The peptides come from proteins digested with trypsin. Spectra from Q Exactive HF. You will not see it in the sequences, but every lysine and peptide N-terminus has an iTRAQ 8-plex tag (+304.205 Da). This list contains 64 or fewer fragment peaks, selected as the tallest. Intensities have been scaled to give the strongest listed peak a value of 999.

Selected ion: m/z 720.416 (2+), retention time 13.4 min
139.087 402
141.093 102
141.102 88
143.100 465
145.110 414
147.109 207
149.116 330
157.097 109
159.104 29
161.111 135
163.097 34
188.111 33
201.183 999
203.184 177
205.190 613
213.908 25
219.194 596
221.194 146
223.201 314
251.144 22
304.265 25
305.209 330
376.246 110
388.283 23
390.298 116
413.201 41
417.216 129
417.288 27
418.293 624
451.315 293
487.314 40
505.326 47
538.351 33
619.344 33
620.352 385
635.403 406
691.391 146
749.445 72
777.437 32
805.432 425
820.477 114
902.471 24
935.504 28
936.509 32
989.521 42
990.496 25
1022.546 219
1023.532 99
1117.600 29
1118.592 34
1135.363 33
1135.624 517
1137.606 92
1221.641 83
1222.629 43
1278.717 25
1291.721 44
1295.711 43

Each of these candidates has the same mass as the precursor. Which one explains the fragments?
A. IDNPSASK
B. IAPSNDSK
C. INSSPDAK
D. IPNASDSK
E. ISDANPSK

E

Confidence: 0.99
Matched peaks:
ion	m/z
y1	451.315
y2	538.351
y3	635.403
y4	749.445
y5	820.477
y6	935.504
y7	1022.546
b1	418.293
b2	505.326
b3	620.352
b4	691.391
b5	805.432
b6	902.471
b7	989.521
b2-H2O	487.314
a1	390.298
a5	777.437
intact tag	305.209
y6+i	936.509